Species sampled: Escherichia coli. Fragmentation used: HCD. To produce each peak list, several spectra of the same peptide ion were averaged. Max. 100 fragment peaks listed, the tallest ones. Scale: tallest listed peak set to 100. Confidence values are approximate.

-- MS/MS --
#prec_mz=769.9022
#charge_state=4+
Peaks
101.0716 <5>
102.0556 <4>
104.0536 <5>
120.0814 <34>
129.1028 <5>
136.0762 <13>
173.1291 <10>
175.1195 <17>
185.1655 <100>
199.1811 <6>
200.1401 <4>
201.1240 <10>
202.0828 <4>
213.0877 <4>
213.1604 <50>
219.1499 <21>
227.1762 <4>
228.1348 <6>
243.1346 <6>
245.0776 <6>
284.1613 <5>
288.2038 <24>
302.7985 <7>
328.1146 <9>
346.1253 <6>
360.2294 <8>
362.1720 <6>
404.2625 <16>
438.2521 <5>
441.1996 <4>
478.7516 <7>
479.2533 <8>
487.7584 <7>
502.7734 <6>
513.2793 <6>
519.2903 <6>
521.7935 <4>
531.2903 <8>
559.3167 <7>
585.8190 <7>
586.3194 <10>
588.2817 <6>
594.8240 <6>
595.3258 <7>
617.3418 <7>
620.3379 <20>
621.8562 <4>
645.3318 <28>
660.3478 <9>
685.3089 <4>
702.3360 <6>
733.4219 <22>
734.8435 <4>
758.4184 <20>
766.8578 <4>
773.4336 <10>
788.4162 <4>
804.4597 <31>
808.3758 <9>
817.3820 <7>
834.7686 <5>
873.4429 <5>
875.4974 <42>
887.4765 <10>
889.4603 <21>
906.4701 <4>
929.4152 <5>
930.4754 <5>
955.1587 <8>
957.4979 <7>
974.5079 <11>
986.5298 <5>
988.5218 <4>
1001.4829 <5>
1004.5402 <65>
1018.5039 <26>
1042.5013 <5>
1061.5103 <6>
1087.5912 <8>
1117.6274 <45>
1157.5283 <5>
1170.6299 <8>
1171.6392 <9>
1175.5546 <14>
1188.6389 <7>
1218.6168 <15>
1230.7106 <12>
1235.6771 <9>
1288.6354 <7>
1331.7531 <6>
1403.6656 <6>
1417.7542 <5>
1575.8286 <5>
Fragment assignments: y1 +R 175.1195, y3 +KT 404.2625, y4 +D 519.2903, y5 +T 620.3379, y6 +I 733.4219, y7 +A 804.4597, y8 +A 875.4974, y8 2+ 438.2521, y9 +E 1004.5402, y9 2+ 502.7734, y10 +I 1117.6274, y10 2+ 559.3167, y11 +L 1230.7106, y12 +T 1331.7531, y14 +DE 1575.8286, y14 2+ 788.4162, y24 3+ 906.4701, b2 +IV 213.1604, b3 +F 360.2294, y9-H2O 986.5298, a2 185.1655, internal LI-CO 199.1811, internal PD 213.0877, internal LI 227.1762, internal IE 243.1346, internal DE 245.0776, internal DET-H2O 328.1146, internal DET 346.1253, internal FVD 362.1720, imm(E) 102.0556, imm(M) 104.0536, imm(F) 120.0814
Proposed peptide: IVFVDVRPDTMN(+0.98)IDETLIEAAITDKTR
Chance of being right: 0.99
Mods: deamidation on N12
Monoisotopic mass: 3075.5798 Da
Share of listed intensity explained: 52%
Bond coverage: 14 of 26
Protein match: dTDP-4-amino-4,6-dideoxygalactose transaminase (wecE, P27833)
Taxon: Escherichia coli